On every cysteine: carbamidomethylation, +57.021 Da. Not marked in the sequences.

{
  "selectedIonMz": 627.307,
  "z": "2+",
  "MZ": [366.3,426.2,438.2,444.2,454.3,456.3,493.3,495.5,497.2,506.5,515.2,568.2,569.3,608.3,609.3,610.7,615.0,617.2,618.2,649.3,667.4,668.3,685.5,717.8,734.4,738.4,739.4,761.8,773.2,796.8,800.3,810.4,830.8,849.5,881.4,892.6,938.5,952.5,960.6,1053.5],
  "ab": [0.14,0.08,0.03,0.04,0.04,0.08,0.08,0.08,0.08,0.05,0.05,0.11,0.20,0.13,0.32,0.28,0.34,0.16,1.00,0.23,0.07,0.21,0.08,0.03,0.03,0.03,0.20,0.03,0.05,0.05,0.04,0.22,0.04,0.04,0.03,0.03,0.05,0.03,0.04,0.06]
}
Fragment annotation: y4+ at 454.3; y5+ at 569.3; y6+ at 668.3; y7+ at 739.4; y8+ at 810.4; y9+ at 881.4; y10+ at 938.5; y11+ at 1053.5; b5+ at 444.2; b6+ at 515.2; b8+ at 685.5; b9+ at 800.3; b5-H2O+ at 426.2; b6-H2O+ at 497.2; b7-H2O+ at 568.2; b8-H2O+ at 667.4; precursor-H2O++ at 618.2
Matches: {"SLDGAAAVDSADR(+6)": "firm"}
Calculated monoisotopic mass: 1252.5991 Da; Matched intensity: 52%; Bond coverage: 8 of 12; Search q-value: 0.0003; Observed mass: 1252.599 Da

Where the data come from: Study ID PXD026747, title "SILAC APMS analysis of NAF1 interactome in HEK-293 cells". Source organism: Homo sapiens. Experimental condition: strain: Flp-In T-REx 293; material: cells; time: 3 h induction. Cleaved with trypsin. Which instrument? LTQ Orbitrap Elite. The fragment scans are low resolution (about ±0.5 m/z).